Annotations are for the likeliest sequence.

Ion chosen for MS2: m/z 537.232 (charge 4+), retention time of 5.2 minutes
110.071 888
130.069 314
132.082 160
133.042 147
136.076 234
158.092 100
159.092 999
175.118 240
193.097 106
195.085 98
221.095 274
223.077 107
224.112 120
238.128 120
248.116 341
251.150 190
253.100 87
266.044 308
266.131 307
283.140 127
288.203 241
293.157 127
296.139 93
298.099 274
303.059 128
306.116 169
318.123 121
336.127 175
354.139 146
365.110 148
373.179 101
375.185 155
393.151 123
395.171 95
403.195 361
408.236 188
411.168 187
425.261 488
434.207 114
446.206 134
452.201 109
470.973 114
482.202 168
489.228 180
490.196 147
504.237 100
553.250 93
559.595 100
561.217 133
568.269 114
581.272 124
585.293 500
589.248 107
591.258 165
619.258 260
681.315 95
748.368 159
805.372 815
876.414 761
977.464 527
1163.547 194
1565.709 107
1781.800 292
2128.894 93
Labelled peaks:
175.118: y1 +R
288.203: y2 +L
425.261: y3 +H
585.293: y4 +C[+57.0215]
748.368: y5 +Y
805.372: y6 +G
403.195: y6(2+)
876.414: y7 +A
977.464: y8 +T
489.228: y8(2+)
1163.547: y9 +W
434.207: y10(3+) +H
1565.709: y13 +HGA
1781.800: y15 +SE
446.206: y15(4+)
470.973: y16(4+) +V
266.044: b2 +NC[+47.9847]
365.110: b3 +V
158.092: y1-17
408.236: y3-17
568.269: y4-17
251.150: internal-HL
298.099: internal-C[+57.0215]H
354.139: internal-SEH
395.171: internal-EHGA
452.201: internal-GAHW
110.071: H immonium
133.042: C(cam) immonium
136.076: Y immonium
159.092: W immonium
Top candidate: NC[+47.9847]VSEHGAHWTAGYC[+57.0215]HLR (0.90)
Modified residues: trioxidation on C2 and carbamidomethylation on C15
Share of listed intensity explained: 64%
Cleavages seen: 13 of 17
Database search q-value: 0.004
Neutral mass: 2144.899 Da
Order not shown by the fragments: N1-C2, S4-E5, H6-A8

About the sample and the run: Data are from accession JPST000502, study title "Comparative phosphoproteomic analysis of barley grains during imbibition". Recorded for this sample: organism: Hordeum vulgare; strain: Golden Promise; material: embryo; extract: phosphopeptide enrichment (HAMMOC, titania). Digestion of the proteins employed trypsin. These spectra were measured on TripleTOF 5600.